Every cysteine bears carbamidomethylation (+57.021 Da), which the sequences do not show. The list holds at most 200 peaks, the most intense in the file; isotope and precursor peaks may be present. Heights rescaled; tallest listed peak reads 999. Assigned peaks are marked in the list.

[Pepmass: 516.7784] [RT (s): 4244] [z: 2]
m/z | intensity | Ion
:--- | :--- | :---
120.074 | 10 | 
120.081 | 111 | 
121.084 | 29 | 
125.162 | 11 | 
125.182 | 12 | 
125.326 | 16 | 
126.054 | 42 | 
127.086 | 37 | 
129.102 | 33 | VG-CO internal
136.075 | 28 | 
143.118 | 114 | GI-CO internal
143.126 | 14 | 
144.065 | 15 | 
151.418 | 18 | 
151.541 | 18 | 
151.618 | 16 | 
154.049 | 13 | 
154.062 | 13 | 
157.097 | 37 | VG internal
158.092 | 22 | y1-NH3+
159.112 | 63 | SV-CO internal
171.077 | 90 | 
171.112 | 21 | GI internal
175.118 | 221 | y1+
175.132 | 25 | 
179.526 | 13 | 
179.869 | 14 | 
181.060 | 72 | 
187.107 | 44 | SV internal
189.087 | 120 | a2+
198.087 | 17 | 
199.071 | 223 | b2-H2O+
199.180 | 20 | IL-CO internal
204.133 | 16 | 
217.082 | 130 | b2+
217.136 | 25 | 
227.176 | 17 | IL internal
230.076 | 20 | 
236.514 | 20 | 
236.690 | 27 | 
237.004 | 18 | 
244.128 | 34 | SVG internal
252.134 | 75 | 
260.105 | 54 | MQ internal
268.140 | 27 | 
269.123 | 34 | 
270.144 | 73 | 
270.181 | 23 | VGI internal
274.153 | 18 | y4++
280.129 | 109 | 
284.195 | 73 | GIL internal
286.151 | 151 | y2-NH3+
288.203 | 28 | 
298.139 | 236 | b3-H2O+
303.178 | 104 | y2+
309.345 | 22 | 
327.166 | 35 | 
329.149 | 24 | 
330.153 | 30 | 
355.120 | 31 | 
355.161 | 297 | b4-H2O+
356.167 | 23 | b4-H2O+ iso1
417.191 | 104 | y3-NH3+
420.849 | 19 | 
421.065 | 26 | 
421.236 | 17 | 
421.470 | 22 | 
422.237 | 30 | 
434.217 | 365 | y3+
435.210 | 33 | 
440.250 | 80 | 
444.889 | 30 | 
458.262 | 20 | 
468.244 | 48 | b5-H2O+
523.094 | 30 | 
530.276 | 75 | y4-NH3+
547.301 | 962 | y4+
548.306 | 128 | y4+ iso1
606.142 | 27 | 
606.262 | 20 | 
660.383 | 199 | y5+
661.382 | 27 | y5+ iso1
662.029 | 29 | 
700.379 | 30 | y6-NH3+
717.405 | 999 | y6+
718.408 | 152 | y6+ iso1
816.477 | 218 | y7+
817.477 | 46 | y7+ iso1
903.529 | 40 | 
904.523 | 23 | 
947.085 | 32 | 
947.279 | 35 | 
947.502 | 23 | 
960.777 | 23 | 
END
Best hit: ESVGILMQR
Reliability: very high
Modifications: none
Monoisotopic mass: 1031.5434 Da
Explained intensity: 75%
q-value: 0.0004

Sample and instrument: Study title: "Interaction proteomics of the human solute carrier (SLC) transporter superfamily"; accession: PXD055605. Biological source: Homo sapiens. The sample: strain: HEK 293 Jump In T-REx; material: cells; genotype: overexpression of strep-HA-tagged SLC15A3; treatment: doxycycline induction; dose: 1 µg/mL doxycycline; time: 24 h induction; medium: high-glucose DMEM with 10% FBS; extract: StrepTactin affinity purification. Digestion: trypsin. Instrument used: Q Exactive. Fragmentation used: HCD.